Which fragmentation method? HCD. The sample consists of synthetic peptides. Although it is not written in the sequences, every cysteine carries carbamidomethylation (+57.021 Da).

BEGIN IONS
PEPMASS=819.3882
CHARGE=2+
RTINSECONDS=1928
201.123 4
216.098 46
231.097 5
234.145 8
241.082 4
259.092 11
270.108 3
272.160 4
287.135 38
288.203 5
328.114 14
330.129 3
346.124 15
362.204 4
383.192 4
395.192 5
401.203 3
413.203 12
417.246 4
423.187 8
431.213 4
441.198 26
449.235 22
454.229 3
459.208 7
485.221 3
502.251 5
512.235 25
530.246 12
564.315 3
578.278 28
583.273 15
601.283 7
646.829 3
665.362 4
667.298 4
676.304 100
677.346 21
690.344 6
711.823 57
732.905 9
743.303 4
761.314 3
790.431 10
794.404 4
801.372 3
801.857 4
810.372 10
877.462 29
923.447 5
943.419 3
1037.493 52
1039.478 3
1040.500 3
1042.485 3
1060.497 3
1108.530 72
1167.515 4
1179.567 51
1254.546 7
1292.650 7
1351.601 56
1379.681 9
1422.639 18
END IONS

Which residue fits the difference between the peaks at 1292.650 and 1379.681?
The match is serine (S): gap 87.031, residue mass 87.032.

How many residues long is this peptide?
A total of 15 residues.

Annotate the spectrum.
int. SL at 201.123 | int. SQ at 216.098 | a2 at 231.097 | y2 at 234.145 | b2-H2O at 241.082 | b2 at 259.092 | int. SLA at 272.160 | b3-H2O at 328.114 | b3 at 346.124 | y3 at 362.204 | int. ESLA at 401.203 | a4 at 431.213 | b4-H2O at 441.198 | y4 at 449.235 | b4 at 459.208 | a5 at 502.251 | b5-H2O at 512.235 | b5 at 530.246 | y5 at 578.278 | b6-H2O at 583.273 | b6 at 601.283 | y12++ at 646.829 | y6 at 677.346 | y13++ at 690.344 | b7-H2O at 743.303 | b7 at 761.314 | y7 at 790.431 | y8 at 877.462 | b9-H2O at 943.419 | y9 at 1037.493 | b10-H2O at 1042.485 | b10 at 1060.497 | y10 at 1108.530 | y11 at 1179.567 | y12 at 1292.650 | y13 at 1379.681

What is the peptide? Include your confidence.
EESLAACSLVESQSK
Confidence: near certain

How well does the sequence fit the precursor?
Calc. m/z 819.3880, error +0.3 ppm.

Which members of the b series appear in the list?
b2, b3, b4, b5, b6, b7 and b10.